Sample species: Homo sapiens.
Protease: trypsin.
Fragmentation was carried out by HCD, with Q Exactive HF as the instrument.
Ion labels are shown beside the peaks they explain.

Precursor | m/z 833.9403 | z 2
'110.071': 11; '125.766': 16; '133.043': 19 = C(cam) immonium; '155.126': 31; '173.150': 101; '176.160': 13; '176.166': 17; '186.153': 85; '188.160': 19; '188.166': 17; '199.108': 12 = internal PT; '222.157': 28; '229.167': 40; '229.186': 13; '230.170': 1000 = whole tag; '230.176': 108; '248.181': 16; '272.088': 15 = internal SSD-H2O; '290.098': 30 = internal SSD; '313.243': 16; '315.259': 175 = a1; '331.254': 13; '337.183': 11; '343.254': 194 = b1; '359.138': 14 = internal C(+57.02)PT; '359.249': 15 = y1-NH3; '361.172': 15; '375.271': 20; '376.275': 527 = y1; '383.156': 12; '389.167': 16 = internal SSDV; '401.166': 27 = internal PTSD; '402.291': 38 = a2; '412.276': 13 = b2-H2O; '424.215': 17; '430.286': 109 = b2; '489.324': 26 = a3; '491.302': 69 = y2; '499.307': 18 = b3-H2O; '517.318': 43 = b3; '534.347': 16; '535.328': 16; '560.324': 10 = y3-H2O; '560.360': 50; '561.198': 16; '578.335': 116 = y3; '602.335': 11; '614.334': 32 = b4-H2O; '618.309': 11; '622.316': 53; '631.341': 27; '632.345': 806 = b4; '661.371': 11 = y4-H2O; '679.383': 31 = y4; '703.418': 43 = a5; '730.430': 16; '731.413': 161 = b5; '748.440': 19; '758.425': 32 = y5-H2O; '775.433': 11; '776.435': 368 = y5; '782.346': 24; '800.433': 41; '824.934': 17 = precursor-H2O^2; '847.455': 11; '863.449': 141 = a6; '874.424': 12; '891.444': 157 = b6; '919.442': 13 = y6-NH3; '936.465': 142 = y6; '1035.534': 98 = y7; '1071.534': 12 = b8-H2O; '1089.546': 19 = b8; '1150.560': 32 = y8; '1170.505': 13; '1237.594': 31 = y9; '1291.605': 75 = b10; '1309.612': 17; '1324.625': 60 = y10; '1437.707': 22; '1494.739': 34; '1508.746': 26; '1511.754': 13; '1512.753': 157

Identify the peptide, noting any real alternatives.
(+229.16)-LSSDVC(+57.02)PTSDK(+229.16) (high)

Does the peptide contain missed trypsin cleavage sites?
It has none.

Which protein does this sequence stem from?
Cation-independent mannose-6-phosphate receptor (IGF2R, P11717), residues 1265 to 1275.

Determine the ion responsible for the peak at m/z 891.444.
m/z 891.444 is due to b6, that is, the first 6 residues (LSSDVC), charge 1+.